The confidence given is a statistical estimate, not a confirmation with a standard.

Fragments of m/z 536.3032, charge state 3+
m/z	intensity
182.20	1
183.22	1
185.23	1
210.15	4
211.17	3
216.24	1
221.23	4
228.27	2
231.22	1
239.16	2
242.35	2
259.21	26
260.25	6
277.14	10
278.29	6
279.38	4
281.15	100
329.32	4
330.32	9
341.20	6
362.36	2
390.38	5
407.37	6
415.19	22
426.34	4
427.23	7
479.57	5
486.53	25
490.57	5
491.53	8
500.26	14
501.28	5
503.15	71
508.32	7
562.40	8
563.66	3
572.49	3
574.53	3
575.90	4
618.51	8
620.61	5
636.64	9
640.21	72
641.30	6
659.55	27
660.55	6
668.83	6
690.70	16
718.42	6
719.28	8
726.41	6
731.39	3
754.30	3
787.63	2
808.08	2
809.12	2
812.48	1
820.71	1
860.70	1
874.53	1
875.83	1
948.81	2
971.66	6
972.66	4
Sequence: (+27.99)-KATPPIPSKPPGGFGK (0.50) or K(+27.99)ATPPIPSKPPGGFGK (0.30)
Protein's organism: Homo sapiens
Matched peaks (top candidate): 329.32 -> b3+; 330.32 -> y7++; 390.38 -> y4-H2O+; 426.34 -> b4+; 486.53 -> y10++; 562.40 -> y6+; 618.51 -> b6-H2O+; 636.64 -> b6+; 640.21 -> y13++; 659.55 -> y7+; 660.55 -> y7+ M+1; 690.70 -> y14++; 787.63 -> y8+; 948.81 -> b9+; 971.66 -> y10+; 972.66 -> y10+ M+1

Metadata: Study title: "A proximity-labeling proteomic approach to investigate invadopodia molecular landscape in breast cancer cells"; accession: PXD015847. The origin of the sample is Homo sapiens. Sample conditions: strain: MDA-MB-231; material: cells; extract: avidin pulldown of biotinylated proteins. Peptides were generated by digestion with trypsin. The instrument in this experiment was LTQ Orbitrap Velos. Fragment tolerance: 0.5 m/z.